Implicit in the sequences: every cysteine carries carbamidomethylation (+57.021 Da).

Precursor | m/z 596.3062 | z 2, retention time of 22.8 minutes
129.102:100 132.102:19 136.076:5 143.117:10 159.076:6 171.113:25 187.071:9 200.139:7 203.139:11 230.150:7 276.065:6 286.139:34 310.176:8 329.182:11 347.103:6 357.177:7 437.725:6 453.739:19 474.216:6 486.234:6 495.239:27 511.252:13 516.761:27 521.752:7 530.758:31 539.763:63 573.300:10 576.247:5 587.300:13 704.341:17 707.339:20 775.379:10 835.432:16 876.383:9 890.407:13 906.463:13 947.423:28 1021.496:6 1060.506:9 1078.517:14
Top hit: LGDAKKTCDAL
Reliability: confident
PTMs: only the fixed ones
Calculated mass: 1190.5965 Da
Precursor mass error: +1.1 ppm
Share of listed intensity explained: 64%
Protein's organism: Homo sapiens
Precursor neutral mass: 1190.598 Da
Order taken from the database: K6-C8
Annotated peaks: y1+ at 132.102, a2+ at 143.117, internal-DA-CO at 159.076, b2+ at 171.113, internal-DA at 187.071, internal-AK at 200.139, y2+ at 203.139, internal-KT at 230.150, internal-CD at 276.065, b3+ at 286.139, a4+ at 329.182, internal-CDA at 347.103, b4+ at 357.177, b8++ at 437.725, y8++ at 453.739, b9-H2O++ at 486.234, b9++ at 495.239, y9++ at 511.252, b10-H2O++ at 521.752, b10++ at 530.758, y10++ at 539.763, precursor-H2O++ at 587.300, y6+ at 707.339, y7+ at 835.432, y8+ at 906.463, y9+ at 1021.496, b10+ at 1060.506, y10+ at 1078.517

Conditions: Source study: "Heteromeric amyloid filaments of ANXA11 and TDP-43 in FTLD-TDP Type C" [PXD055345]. Organism of origin: Homo sapiens. The sample: material: prefrontal cortex, sarkosyl-insoluble filament extract; clinical group: FTLD-TDP type C; extract: sarkosyl-insoluble, chymotrypsin digest; fraction: 1. Enzyme used for proteolysis: chymotrypsin. Spectra were acquired by HCD fragmentation; the instrument was Q Exactive Plus.